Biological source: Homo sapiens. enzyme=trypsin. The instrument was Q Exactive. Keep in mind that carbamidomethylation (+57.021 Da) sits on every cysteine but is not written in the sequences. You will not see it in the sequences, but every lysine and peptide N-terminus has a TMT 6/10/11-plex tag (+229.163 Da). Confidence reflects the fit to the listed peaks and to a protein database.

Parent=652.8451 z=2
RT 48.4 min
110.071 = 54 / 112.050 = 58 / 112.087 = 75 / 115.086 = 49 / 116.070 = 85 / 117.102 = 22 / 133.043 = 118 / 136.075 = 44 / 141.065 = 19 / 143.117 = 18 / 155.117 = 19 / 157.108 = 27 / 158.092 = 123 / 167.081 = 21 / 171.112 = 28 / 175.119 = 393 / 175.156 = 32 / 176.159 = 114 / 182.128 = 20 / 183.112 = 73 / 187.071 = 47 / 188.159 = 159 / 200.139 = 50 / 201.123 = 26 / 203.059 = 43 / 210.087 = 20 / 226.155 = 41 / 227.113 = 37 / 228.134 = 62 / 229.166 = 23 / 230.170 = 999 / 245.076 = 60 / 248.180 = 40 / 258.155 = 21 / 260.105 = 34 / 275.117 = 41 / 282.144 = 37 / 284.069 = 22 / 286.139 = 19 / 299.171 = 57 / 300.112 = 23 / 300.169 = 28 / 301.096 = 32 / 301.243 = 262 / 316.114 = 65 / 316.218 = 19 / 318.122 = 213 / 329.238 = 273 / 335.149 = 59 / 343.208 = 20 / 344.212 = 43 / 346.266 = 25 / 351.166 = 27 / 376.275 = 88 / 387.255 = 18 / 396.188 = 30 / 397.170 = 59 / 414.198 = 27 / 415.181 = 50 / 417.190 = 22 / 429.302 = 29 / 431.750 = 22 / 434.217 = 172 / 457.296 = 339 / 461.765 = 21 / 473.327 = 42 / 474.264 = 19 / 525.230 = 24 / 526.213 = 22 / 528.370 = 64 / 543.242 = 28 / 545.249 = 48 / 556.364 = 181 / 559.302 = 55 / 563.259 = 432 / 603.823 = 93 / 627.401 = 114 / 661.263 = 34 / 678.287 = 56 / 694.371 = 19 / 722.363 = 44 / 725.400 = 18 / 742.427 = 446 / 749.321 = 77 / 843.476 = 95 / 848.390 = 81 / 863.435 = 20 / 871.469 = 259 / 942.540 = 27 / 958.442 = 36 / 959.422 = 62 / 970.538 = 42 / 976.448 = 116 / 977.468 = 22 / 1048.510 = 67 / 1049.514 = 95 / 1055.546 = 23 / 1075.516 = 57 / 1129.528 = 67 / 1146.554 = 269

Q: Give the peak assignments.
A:
y1	175.119
y2	335.149
y3	434.217
y4	563.259
y5	678.287
y6	749.321
y7	848.390
y8	976.448
b1	329.238
b2	457.296
b3	556.364
b4	627.401
b5	742.427
b6	871.469
b7	970.538
y1-18	157.108
y1-17	158.092
y2-17	318.122
y3-17	417.190
y4-18	545.249
y5-17	661.263
y8-18	958.442
y8-17	959.422
b5-17	725.400
a1	301.243
a2	429.302
a3	528.370
a6	843.476
a7	942.540
int VA-28	143.117
int VA	171.112
int AD	187.071
int QV-28	200.139
int QV	228.134
int DE	245.076
int VC	260.105
int VAD	286.139
int QVA	299.171
int ADE	316.114
int QVAD	414.198
int VADE	415.181
immonium R-17	112.087
immonium C(cam)	133.043
intact tag	230.170

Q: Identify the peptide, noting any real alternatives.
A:
1) VQVADEVCR (prob. 99%)

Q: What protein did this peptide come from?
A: Destrin (DSTN, P60981), residues 5 to 13.

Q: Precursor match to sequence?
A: Calculated m/z: 652.8451; error: -0.1 ppm.